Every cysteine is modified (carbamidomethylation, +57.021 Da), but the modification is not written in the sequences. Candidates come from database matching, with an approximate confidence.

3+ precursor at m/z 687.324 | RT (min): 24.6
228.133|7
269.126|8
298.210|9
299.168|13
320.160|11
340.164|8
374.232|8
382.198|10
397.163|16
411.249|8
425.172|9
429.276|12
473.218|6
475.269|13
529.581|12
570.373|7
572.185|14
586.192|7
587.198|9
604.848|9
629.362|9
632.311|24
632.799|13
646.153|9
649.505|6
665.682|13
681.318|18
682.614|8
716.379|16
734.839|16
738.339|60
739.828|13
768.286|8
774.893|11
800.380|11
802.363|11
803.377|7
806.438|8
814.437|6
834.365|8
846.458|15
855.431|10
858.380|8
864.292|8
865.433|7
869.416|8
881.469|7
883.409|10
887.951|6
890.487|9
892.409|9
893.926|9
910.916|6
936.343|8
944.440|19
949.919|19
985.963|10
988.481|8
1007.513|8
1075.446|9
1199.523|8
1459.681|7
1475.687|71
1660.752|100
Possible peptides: {"TANLGQPDEEDYDAIPRR": "90%"}
Modifications: none; Calculated monoisotopic mass: 2058.9607 Da; Cleavages seen: 6 of 17; Termini: one end was not made by the enzyme; Residues the ladder does not order: T1-A2, N3-L4, P7-D8, E9-D11, Y12-R18
Peak annotations: 890.487 -> y(7); 632.311 -> y(10)^2; 1475.687 -> y(12); 738.339 -> y(12)^2; 802.363 -> y(13)^2; 1660.752 -> y(14); 944.440 -> y(16)^2; 411.249 -> y(3)-17; 988.481 -> y(8)-17; 269.126 -> b(3)-18; 681.318 -> p-18^3

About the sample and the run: Species in the dataset: Saccharomyces cerevisiae and Escherichia coli str. K-12 substr. W3110. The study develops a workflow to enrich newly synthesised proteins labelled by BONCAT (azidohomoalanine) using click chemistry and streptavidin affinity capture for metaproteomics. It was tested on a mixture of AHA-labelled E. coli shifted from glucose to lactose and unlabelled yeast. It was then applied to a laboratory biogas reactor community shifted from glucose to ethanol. The sample: extract: newly synthesised protein eluate (amino acid-blocked streptavidin beads). Proteins were subjected to digestion with trypsin. The instrument used was Bruker Daltonics timsTOF series.